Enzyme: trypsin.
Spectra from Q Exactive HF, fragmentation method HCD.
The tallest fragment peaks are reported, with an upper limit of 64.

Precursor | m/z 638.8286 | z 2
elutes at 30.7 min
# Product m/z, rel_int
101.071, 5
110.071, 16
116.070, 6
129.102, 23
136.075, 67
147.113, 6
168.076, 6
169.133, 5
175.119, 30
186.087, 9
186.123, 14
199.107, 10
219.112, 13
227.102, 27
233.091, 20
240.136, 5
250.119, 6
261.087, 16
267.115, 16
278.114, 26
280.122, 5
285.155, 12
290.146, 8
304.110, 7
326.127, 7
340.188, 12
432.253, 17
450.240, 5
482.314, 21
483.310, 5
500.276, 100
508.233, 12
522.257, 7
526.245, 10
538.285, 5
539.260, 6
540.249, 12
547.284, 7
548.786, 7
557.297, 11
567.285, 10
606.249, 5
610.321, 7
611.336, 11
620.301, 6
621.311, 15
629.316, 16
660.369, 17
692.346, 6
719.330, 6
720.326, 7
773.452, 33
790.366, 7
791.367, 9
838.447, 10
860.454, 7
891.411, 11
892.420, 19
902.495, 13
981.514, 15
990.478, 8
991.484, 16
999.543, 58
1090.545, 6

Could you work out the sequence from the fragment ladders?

The precursor ion at m/z 638.8286 carries charge 2+, so its neutral mass is 1275.643 Da.

The y ions, taken from the C-terminus, build up from water plus a proton (19.018):
y1 175.119: +156.101 = R
y3 432.253: +257.134 = a mass that would fit A + W, or E + K, or R + T
y4 547.284: +115.031 = D
y5 660.369: +113.085 = L/I
y6 773.452: +113.083 = L/I
y7 902.495: +129.043 = E
y8 999.543: +97.048 = P
Difference between MH+ and the last y ion: 277.11 = a mass that would fit N + Y

Partial sequence: <gap 277.11>PELLD<gap 257.134>R. L = Leu or Ile.

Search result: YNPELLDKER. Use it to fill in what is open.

277.11 = YN (calculated 277.106)
257.134 = KE (calculated 257.138)
Whole peptide: calculated 1275.646 Da, measured 1275.643.

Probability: 0.99
Peak assignments:
175.119 y(1)
432.253 y(3)
547.284 y(4)
660.369 y(5)
773.452 y(6)
902.495 y(7)
999.543 y(8)
500.276 y(8)²⁺
557.297 y(9)²⁺
278.114 b(2)
548.786 y(9)-NH3²⁺
261.087 b(2)-NH3
250.119 a(2)
199.107 int(PE-CO)
227.102 int(PE)
340.188 int(PEL)
136.075 Imm-Y